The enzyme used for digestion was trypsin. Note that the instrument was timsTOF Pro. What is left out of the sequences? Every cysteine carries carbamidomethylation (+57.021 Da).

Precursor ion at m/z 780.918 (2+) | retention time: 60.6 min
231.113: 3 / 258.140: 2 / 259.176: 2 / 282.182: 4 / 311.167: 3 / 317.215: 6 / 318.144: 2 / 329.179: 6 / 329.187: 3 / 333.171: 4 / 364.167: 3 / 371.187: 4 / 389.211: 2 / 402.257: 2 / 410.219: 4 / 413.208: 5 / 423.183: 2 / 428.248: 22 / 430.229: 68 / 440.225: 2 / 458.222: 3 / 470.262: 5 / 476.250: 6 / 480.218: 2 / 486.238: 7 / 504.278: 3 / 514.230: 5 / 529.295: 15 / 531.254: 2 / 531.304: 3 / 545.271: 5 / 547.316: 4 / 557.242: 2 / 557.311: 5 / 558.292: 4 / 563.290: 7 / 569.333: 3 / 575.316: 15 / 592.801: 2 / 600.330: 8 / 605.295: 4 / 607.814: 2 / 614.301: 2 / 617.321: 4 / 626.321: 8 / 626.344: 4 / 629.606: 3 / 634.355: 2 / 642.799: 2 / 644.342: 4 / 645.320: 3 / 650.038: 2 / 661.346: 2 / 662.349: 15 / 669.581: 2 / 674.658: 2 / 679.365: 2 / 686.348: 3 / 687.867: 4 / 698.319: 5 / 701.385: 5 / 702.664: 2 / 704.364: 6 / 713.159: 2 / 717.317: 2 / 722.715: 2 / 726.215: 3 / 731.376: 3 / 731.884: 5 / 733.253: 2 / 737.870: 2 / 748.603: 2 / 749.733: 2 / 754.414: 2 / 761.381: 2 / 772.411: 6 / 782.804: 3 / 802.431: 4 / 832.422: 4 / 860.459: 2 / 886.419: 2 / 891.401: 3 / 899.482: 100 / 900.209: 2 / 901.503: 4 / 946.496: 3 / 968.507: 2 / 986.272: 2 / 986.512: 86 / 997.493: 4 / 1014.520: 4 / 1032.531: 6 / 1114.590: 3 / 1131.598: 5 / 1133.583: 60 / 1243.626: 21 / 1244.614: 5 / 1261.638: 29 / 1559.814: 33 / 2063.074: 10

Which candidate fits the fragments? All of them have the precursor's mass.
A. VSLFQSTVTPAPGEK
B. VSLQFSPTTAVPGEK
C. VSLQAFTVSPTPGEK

Pick B, VSLQFSPTTAVPGEK.

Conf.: 99%
Fragment ions: 333.171 y3; 430.229 y4; 529.295 y5; 600.330 y6; 701.385 y7; 802.431 y8; 899.482 y9; 986.512 y10; 1133.583 y11; 1261.638 y12; 687.867 y13(2+); 731.376 y14(2+); 428.248 b4; 575.316 b5; 662.349 b6; 860.459 b8; 1032.531 b10; 1131.598 b11; 258.140 y2-H2O; 413.208 y4-NH3; 968.507 y10-H2O; 1243.626 y12-H2O; 1244.614 y12-NH3; 282.182 b3-H2O; 557.311 b5-H2O; 558.292 b5-NH3; 644.342 b6-H2O; 645.320 b6-NH3; 1014.520 b10-H2O; 1114.590 b11-NH3; 634.355 a6; 772.411 precursor-NH3(2+); 329.179 SLQ internal; 470.262 PTTAV internal; 476.250 SLQF internal; 731.884 y14(2+) 13C